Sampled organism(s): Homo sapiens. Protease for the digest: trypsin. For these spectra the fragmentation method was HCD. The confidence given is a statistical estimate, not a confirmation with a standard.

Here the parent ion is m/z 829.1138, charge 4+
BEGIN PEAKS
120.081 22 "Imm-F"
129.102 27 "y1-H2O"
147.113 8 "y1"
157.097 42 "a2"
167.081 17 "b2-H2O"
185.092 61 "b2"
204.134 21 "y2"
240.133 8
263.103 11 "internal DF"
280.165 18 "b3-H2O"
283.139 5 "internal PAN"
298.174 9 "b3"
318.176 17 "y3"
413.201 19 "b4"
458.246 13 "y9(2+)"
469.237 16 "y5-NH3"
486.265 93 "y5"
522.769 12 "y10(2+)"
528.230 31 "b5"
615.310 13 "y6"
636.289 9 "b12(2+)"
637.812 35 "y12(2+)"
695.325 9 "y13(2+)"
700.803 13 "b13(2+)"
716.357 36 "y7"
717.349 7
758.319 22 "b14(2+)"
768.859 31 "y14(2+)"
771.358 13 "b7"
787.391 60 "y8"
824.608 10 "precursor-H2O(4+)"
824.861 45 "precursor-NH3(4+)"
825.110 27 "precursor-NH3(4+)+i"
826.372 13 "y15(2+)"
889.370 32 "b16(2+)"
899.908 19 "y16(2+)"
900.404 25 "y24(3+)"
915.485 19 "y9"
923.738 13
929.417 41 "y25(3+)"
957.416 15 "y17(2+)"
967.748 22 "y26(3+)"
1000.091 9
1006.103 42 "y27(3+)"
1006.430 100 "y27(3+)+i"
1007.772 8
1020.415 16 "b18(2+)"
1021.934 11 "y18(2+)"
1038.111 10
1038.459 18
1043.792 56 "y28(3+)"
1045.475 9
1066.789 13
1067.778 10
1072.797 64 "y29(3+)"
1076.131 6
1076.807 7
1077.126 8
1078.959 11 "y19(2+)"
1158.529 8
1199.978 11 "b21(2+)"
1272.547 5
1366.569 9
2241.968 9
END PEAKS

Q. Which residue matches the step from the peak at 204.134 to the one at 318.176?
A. A difference of 114.042 is observed; it matches asparagine (N), residue mass 114.043.

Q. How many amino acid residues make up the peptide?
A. Its length is 30 residues.

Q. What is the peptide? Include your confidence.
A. PSIDDSRPMSANEDFDFDTEEKATEPANGK
Probability correct: 0.99